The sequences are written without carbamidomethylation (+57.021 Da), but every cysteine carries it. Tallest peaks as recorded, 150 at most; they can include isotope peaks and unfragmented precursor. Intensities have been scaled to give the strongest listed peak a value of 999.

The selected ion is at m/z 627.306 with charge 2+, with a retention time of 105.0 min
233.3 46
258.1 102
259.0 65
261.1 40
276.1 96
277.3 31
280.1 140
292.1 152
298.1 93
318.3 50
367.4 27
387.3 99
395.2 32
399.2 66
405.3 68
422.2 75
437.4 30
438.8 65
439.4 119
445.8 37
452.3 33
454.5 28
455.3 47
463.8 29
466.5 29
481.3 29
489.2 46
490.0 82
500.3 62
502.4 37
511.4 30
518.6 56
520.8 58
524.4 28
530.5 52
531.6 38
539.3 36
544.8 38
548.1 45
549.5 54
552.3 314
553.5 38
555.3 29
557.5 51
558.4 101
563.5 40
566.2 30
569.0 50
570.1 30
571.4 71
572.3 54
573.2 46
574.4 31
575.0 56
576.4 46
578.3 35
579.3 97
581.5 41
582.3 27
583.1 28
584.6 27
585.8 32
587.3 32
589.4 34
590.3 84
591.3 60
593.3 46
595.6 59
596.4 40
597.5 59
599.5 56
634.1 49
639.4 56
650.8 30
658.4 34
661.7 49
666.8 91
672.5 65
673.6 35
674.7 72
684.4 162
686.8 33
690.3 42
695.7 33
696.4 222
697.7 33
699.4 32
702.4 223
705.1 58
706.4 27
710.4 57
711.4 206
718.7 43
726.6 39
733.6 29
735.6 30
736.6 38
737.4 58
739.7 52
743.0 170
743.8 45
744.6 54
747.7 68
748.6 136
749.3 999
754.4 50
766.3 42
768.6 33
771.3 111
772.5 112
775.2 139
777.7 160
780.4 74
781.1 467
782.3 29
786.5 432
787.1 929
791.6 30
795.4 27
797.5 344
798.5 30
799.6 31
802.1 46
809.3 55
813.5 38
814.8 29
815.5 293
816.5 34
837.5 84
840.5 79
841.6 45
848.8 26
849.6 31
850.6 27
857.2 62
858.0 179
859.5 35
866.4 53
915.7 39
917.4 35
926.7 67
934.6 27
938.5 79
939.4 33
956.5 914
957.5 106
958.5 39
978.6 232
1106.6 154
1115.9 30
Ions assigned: 276.1 [y2], 552.3 [y4], 639.4 [y5], 696.4 [y6], 859.5 [y7], 956.5 [y8], 298.1 [b3], 395.2 [b4], 558.4 [b5], 702.4 [b7], 815.5 [b8], 978.6 [b9], 1106.6 [b10], 258.1 [y2-H2O], 938.5 [y8-H2O], 280.1 [b3-H2O], 684.4 [b7-H2O], 797.5 [b8-H2O], 553.5 [y4 M+1], 798.5 [b8-H2O M+1], 816.5 [b8 M+1], 957.5 [y8 M+1]
Ranked matches:
- [+26.0157]-ASIPYGSLYQE (0.70)
Observed mass: 1252.597 Da

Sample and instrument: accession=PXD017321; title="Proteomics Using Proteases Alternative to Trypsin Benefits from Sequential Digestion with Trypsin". Sample source (organism): Schizosaccharomyces pombe OY26. Experimental condition: strain: oy26; material: whole cell lysate; extract: in-gel digest with GluC. Protease used: Glu-C. Run on LTQ Orbitrap Elite, fragmented with CID. Low-resolution MS/MS; allow 0.5 m/z on fragment masses.